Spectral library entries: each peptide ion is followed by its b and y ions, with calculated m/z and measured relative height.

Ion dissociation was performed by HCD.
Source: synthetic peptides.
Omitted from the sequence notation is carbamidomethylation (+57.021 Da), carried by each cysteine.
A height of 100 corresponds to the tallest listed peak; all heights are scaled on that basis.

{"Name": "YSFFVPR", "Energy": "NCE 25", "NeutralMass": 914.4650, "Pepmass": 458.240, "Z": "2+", "peak_list": [[175.119, 2, "y1+"], [251.103, 32, "b2+"], [272.172, 18, "y2+"], [333.192, 18, "y5++"], [371.240, 28, "y3+"], [376.708, 1, "y6++"], [398.171, 3, "b3+"], [518.309, 66, "y4+"], [545.239, 2, "b4+"], [665.377, 100, "y5+"], [752.409, 62, "y6+"]]}

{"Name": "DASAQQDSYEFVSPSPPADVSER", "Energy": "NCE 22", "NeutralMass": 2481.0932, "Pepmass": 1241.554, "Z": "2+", "peak_list": [[175.119, 4, "y1+"], [304.162, 2, "y2+"], [345.140, 2, "b4+"], [391.194, 9, "y3+"], [473.199, 4, "b5+"], [490.262, 2, "y4+"], [601.258, 3, "b6+"], [605.289, 3, "y5+"], [716.285, 5, "b7+"], [803.317, 3, "b8+"], [870.432, 29, "y8+"], [957.464, 2, "y9+"], [966.380, 5, "b9+"], [1005.458, 1, "y18++"], [1054.516, 67, "y10+"], [1069.487, 4, "y19++"], [1095.422, 12, "b10+"], [1105.006, 2, "y20++"], [1141.548, 100, "y11+"], [1148.522, 4, "y21++"], [1240.617, 14, "y12+"], [1242.491, 14, "b11+"], [1341.559, 41, "b12+"], [1387.685, 14, "y13+"], [1428.591, 20, "b13+"], [1516.728, 8, "y14+"], [1612.676, 8, "b15+"], [1679.791, 2, "y15+"], [1766.823, 2, "y16+"], [1881.850, 2, "y17+"]]}

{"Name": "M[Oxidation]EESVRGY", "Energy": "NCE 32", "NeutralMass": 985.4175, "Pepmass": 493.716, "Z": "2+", "peak_list": [[239.103, 6, "y2+"], [277.085, 18, "b2+"], [395.204, 19, "y3+"], [494.272, 35, "y4+"], [581.304, 90, "y5+"], [710.347, 100, "y6+"], [839.389, 72, "y7+"]]}